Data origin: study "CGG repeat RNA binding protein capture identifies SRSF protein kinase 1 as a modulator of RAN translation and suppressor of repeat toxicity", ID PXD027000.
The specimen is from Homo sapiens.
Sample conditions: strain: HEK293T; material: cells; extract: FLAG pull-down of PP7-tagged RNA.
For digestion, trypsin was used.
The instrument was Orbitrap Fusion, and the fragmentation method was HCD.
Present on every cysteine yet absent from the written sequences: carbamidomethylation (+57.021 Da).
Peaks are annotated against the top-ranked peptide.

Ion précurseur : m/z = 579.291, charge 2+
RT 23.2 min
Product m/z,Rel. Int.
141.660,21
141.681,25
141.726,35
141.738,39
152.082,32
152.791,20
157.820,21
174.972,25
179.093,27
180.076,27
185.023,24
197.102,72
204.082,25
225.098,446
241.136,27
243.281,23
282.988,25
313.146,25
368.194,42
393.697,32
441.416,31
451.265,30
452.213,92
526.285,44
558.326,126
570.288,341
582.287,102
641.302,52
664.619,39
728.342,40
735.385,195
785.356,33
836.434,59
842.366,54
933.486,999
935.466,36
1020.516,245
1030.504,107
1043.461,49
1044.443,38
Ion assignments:
y6: 735.385
y6^2: 368.194
y7 +T: 836.434
y8 +P: 933.486
y9 +S: 1020.516
b2 +HS: 225.098
a2: 197.102
precursor-H2O^2: 570.288
Best hit: HSPTPQQSNR[Label:13C(6)]
How sure: 65%
Other candidates: another sequence or form, 35%
Neutral mass: 1156.567 Da